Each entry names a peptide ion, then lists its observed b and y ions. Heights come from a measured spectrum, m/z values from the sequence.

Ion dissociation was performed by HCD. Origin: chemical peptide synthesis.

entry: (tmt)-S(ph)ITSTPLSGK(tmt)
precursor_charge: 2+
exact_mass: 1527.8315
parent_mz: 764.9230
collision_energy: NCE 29
#m/z abundance ion
365.7367 1.0 y5²⁺
376.2757 13.0 y1
397.1686 29.0 b1
433.2972 18.0 y2
510.2526 2.0 b2
520.3292 21.0 y3
611.3003 3.0 b3
633.4133 6.0 y4
730.4661 100.0 y5
799.3800 3.0 b5
831.5137 20.0 y6
918.5458 20.0 y7
1009.5168 4.0 b7
1019.5934 25.0 y8
1132.6775 19.0 y9

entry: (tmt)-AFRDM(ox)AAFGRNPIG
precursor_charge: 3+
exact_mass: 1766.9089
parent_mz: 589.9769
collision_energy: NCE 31
#m/z abundance ion
286.1761 43.6 y3
301.2073 10.3 b1
302.6920 20.5 b3²⁺
360.2055 100.0 b4²⁺
400.2191 15.4 y4
433.7232 20.5 b5²⁺
448.2757 7.7 b2
469.2418 12.8 b6²⁺
504.7603 20.5 b7²⁺
556.3202 15.4 y5
578.2946 20.5 b8²⁺
606.8053 18.0 b9²⁺
613.3416 43.6 y6
684.8558 12.8 b10²⁺
734.3617 64.1 y13²⁺
760.4100 64.1 y7
831.4471 33.3 y8
902.4843 33.3 y9
1049.5197 12.8 y10

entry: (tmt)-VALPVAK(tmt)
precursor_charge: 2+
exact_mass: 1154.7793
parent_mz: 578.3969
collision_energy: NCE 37
#m/z abundance ion
322.2206 2.0 y4²⁺
329.2386 38.0 b1
376.2757 19.0 y1
400.2757 71.0 b2
447.3128 23.0 y2
513.3598 67.0 b3
546.3813 5.0 y3
610.4125 2.0 b4
643.4340 100.0 y4
709.4810 7.0 b5
756.5181 15.0 y5
780.5181 4.0 b6
827.5552 22.0 y6

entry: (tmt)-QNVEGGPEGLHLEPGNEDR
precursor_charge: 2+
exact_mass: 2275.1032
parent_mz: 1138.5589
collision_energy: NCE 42
#m/z abundance ion
175.1190 56.0 y1
290.1459 22.0 y2
358.2288 57.0 b1
472.2717 84.0 b2
533.2314 4.0 y4
571.3401 29.0 b3
674.3464 4.0 b11²⁺
687.3057 100.0 y6
700.3827 32.0 b4
757.4042 17.0 b5
814.4257 30.0 b6
816.3483 8.0 y7
929.4323 7.0 y8
1040.5210 14.0 b8
1066.4912 7.0 y9
1097.5425 18.0 b9
1210.6266 11.0 b10
1236.5967 8.0 y11
1347.6854 5.0 b11

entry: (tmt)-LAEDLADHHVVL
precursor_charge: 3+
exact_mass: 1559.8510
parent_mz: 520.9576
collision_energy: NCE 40
#m/z abundance ion
132.1019 14.0 y1
231.1703 10.0 y2
343.2543 19.0 b1
414.2914 25.0 b2
467.2976 3.0 y4
543.3340 23.0 b3
547.7876 33.0 b8²⁺
604.3566 2.0 y5
616.3171 25.0 b9²⁺
658.3609 100.0 b4
665.8513 3.0 b10²⁺
719.3835 1.0 y6
771.4450 14.0 b5
790.4206 1.0 y7
842.4821 10.0 b6
957.5090 62.0 b7
1094.5680 28.0 b8

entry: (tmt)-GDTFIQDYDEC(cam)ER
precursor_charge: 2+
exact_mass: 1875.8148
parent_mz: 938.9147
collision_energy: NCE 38
#m/z abundance ion
175.1190 68.0 y1
287.1917 16.0 b1
304.1616 12.0 y2
402.2186 100.0 b2
464.1922 37.0 y3
503.2663 44.0 b3
593.2348 100.0 y4
650.3347 74.0 b4
708.2617 7.0 y5
763.4188 33.0 b5
871.3251 61.0 y6
891.4774 14.0 b6
986.3520 9.0 y7
1006.5043 32.0 b7
1114.4105 6.0 y8
1169.5676 3.0 b8
1227.4946 7.0 y9
1284.5946 11.0 b9
1374.5631 3.0 y10
1413.6372 2.0 b10
1475.6107 10.0 y11
1590.6377 1.0 y12
1702.7104 1.0 b12